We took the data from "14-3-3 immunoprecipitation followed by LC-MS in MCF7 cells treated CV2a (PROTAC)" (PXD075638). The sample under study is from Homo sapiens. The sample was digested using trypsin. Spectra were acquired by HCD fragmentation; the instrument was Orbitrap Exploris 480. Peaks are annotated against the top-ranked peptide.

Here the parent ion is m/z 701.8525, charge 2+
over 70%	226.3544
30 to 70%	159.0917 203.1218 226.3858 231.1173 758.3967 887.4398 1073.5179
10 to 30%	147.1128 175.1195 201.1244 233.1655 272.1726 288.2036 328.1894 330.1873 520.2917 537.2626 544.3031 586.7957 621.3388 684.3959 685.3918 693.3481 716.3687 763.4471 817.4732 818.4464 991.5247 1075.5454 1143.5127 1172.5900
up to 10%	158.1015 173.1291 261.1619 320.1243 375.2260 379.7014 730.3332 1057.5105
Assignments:
175.1195 → y1
272.1726 → y2
520.2917 → y4
621.3388 → y5
758.3967 → y6
379.7014 → y6(2+)
887.4398 → y7
1073.5179 → y8
537.2626 → y8(2+)
1172.5900 → y9
586.7957 → y9(2+)
231.1173 → b2
330.1873 → b3
203.1218 → a2
159.0917 → W immonium
Assignment: MVVWEHTFTPR, probability 99%
Molecular formula: C65H95N17O16S | Precursor error: +2.9 ppm | Bond coverage: 8 of 10 | Source protein: Nck-associated protein 1 (NCKAP1, Q9Y2A7) | Species: Homo sapiens | Observed mass: 1401.690 Da | Peptide ends: one end was not made by the enzyme